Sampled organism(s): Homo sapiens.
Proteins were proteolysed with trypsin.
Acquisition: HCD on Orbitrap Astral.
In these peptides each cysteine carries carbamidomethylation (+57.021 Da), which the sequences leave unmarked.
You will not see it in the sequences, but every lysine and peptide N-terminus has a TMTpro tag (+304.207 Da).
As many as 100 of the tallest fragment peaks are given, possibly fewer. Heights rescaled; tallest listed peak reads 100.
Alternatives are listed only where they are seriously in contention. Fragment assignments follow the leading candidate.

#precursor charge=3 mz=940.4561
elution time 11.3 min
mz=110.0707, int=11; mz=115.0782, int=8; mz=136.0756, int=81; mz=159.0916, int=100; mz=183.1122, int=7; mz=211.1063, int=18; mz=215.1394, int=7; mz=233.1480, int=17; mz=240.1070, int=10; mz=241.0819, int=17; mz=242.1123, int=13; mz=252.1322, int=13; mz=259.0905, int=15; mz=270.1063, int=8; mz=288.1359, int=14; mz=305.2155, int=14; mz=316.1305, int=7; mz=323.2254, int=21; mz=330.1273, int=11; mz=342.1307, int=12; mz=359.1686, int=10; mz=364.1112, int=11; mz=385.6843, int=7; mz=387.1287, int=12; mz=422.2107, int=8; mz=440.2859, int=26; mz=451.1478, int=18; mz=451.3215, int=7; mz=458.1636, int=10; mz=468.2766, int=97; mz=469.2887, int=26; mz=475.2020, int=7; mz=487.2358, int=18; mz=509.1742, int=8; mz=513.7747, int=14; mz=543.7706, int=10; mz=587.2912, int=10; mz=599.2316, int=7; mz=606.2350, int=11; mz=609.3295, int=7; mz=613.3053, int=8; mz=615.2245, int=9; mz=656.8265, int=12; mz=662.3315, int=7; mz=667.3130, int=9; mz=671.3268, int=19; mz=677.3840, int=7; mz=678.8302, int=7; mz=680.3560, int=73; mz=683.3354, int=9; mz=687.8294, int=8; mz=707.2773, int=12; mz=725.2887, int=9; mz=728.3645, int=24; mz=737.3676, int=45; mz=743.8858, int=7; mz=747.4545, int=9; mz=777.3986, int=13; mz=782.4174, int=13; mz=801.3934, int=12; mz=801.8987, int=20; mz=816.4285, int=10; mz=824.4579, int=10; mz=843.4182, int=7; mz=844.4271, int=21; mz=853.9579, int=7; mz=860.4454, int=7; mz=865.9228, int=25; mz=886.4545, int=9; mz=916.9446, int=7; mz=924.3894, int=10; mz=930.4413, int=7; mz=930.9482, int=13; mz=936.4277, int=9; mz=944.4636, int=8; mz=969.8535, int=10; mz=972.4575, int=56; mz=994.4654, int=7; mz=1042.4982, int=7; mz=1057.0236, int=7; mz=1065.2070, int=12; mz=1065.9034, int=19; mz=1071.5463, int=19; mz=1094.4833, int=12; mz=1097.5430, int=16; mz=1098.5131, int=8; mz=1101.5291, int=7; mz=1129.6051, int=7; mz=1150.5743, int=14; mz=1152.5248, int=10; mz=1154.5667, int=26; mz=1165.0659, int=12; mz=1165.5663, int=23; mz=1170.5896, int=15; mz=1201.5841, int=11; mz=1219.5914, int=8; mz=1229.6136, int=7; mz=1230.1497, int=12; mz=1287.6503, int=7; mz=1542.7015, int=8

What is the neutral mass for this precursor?
2818.346 Da, from (m/z − 1.00728) × 3.

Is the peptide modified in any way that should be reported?
The answer is no.

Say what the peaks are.
233.15 [y2 +TI], 886.45 [b5], 1150.57 [b7 +YT], 687.83 [b9²⁺ +SH], 737.37 [b10²⁺ +V], 801.39 [b11²⁺ +Q], 865.92 [b12²⁺ +E], 930.44 [b13²⁺ +E], 994.47 [b14²⁺ +Q], 1165.07 [b17²⁺ +IEV], 1229.61 [b18²⁺ +E], 215.14 [y2-H2O], 1219.59 [b8-H2O], 678.83 [b9-H2O²⁺], 728.36 [b10-H2O²⁺], 1042.50 [b15-NH3²⁺], 110.07 [Imm-H], 136.08 [Imm-Y], 305.22 [intact tag], 801.90 [b11²⁺ isotope], 930.95 [b13²⁺ isotope], 1165.57 [b17²⁺ isotope]

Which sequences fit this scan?
SFPSYYTSHVQEEQIEVEETI, probability 99%

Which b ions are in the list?
b5, b7, b9, b10, b11, b12, b13, b14, b17 and b18.

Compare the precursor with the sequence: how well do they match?
The calculated m/z equals 940.4576; accordingly, the error equals -1.6 ppm.

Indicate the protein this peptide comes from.
Neurofilament light polypeptide (NEFL, P07196), residues 438 to 458.

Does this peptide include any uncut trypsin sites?
No missed cleavages.